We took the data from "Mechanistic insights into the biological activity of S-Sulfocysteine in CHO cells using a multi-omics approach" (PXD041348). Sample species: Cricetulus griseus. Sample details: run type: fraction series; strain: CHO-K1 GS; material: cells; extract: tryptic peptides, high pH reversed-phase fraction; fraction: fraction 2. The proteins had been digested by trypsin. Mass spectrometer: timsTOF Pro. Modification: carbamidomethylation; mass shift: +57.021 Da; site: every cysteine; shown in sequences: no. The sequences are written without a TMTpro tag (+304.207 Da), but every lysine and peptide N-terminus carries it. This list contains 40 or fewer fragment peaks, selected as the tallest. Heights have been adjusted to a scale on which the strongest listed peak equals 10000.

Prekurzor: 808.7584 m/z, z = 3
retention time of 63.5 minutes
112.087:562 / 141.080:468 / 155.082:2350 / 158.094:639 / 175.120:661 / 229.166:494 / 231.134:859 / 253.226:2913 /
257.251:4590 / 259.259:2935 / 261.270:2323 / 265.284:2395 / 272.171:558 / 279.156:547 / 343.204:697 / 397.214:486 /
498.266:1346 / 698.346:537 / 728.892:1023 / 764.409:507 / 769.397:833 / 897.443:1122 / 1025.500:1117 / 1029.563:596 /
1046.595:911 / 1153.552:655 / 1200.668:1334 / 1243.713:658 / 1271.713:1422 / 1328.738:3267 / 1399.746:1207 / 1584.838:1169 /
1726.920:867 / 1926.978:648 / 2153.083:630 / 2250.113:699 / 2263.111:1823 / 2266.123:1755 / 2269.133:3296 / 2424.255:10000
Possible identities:
- LRGDTAAGPGAGAGAGAAAEPEPR | 99%
PTMs: only the fixed ones
Molecular formula: C95[13C]7H167N31[15N]2O35
Calculated monoisotopic mass: 2423.2478 Da
Error: +2.3 ppm
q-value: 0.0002
Organism: Cricetulus griseus
Order not shown by the fragments: L1-G8, P9-G10, A19-E20, P21-E22
Interpreted peaks:
m/z 112.087: imm. R-NH3
m/z 158.094: y1-NH3
m/z 175.120: y1
m/z 272.171: y2
m/z 498.266: y4
m/z 698.346: y6
m/z 728.892: b14^2
m/z 764.409: b15^2
m/z 769.397: y7
m/z 897.443: y9
m/z 1025.500: y11
m/z 1029.563: b8-NH3
m/z 1046.595: b8
m/z 1153.552: y13
m/z 1200.668: b10
m/z 1243.713: a11
m/z 1271.713: b11
m/z 1328.738: b12
m/z 1399.746: b13
m/z 1584.838: b16
m/z 1726.920: b18
m/z 1926.978: b20
m/z 2153.083: b22
m/z 2250.113: b23
m/z 2424.255: precursor